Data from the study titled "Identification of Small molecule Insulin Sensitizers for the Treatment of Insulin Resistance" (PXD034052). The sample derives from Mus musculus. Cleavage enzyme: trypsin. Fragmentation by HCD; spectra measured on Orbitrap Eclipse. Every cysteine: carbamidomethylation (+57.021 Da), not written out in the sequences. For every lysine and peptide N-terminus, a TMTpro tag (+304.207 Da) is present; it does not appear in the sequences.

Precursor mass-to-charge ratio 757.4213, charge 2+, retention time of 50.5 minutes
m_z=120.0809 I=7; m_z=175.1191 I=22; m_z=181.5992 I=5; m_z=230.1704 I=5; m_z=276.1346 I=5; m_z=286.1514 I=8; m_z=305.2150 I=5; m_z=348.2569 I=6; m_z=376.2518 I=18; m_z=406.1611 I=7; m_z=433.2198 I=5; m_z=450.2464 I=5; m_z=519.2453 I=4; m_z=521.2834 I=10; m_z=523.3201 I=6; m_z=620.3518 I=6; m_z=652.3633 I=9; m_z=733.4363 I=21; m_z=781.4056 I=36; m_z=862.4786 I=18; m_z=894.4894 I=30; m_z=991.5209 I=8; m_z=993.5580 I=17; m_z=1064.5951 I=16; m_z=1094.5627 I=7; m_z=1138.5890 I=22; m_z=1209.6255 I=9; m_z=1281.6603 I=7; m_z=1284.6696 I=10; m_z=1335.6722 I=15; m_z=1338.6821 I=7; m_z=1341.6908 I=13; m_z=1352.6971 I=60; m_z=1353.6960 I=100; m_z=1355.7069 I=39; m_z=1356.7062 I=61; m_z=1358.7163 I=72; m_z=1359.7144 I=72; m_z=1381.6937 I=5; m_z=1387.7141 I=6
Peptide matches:
  AFEELVAFQR 99%
Elemental formula: C64[13C]7H109N15[15N]2O19
Cleavages seen: 8 of 9
Organism: Mus musculus
Neutral mass: 1512.828 Da
Specificity: one end was not made by the enzyme
Order not shown by the fragments: F8-Q9
Ion assignments: 781.4056 [b4]; 894.4894 [b5]; 1138.5890 [y9]; 175.1191 [y1]; 733.4363 [y6]; 376.2518 [b1]; 862.4786 [y7]; 993.5580 [b6]; 1064.5951 [b7]; 521.2834 [y4]; 652.3633 [b3]; 991.5209 [y8]; 286.1514 [y2-NH3]; 406.1611 [FEE internal]; 120.0809 [Imm-F]; 523.3201 [b2]; 348.2569 [a1]; 620.3518 [y5]; 450.2464 [y3]; 433.2198 [y3-NH3]; 305.2150 [tag ion]; 519.2453 [FEEL internal]